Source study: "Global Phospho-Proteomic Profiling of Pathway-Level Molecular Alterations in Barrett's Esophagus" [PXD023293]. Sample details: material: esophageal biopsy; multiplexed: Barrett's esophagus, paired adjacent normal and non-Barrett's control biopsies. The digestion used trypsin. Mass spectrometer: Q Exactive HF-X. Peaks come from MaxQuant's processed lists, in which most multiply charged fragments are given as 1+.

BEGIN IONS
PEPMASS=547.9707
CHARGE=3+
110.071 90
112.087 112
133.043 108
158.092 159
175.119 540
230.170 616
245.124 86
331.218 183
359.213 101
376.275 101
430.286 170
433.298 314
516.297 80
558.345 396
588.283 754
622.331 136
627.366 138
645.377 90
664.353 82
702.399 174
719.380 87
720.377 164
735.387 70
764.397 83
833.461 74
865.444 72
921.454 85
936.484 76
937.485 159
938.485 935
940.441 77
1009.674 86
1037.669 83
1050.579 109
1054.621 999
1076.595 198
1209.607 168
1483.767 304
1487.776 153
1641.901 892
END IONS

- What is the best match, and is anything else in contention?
  (+229.16)-ENDPVRGPDGK(+229.16)
How sure: 99%
Alternative assignments: -

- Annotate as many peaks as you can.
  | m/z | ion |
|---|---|
| 112.09 | immonium R-NH3 |
| 230.17 | intact tag |
| 331.22 | a1 |
| 359.21 | b1 |
| 376.28 | y1 |
| 433.30 | y2 |
| 588.28 | b3 |
| 622.33 | int PVRGPD |
| 627.37 | y4-H2O |
| 645.38 | y4 |
| 702.40 | y5 |
| 1054.62 | y8 |
| 1209.61 | b9 |
| 1641.90 | precursor |

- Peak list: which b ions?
  b1, b3 and b9.

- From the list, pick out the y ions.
  y1, y2, y4, y5 and y8.